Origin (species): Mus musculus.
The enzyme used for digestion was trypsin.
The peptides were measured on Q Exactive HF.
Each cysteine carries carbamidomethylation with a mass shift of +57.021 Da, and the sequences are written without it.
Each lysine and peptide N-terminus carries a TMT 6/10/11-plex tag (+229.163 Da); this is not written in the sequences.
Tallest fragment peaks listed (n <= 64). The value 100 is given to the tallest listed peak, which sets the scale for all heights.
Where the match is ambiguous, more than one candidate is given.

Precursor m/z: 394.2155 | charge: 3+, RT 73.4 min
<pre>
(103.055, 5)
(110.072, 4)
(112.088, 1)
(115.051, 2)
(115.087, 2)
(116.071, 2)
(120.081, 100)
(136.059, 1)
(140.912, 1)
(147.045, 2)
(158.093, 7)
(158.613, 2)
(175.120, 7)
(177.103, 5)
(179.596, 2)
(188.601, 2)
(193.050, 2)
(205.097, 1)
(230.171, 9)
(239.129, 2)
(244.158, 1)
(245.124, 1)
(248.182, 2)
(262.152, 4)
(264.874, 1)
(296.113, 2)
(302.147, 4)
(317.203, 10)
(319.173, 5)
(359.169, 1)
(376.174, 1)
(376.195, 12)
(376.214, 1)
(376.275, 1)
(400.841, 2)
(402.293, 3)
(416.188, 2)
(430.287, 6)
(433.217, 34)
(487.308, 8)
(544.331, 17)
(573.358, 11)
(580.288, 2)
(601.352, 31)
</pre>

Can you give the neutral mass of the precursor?
1179.625 Da, where the mass equals 3 times (m/z − 1.00728).

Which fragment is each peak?
imm. F 120.081; y5+ 433.217; b5+ 601.352; b4+ 544.331; y4+ 376.195; a5+ 573.358; b1+ 317.203; cleaved tag 230.171; b3+ 487.308; y1-NH3+ 158.093; y1+ 175.120; b2+ 430.287; y3+ 319.173; internal GF-CO 177.103; y3-NH3+ 302.147; y2+ 262.152; a2+ 402.293; internal GG 115.051; y4-H2O++ 179.596; y4++ 188.601; y5-NH3+ 416.188; y6+ 580.288; y2-NH3+ 245.124; internal GF 205.097; y9++ 376.174; y4-NH3+ 359.169; imm. R-NH3 112.088

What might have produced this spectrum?
SLGGGFGGGSR
Reliability: 0.99

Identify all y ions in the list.
y1, y2, y3, y4, y5, y6 and y9.

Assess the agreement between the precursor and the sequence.
The computed m/z is 394.2139; the error is therefore +4.0 ppm.

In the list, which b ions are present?
b1, b2, b3, b4 and b5.

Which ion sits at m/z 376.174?
mz=376.174; ion=y9++; description=the last 9 residues (GGGFGGGSR), charge 2+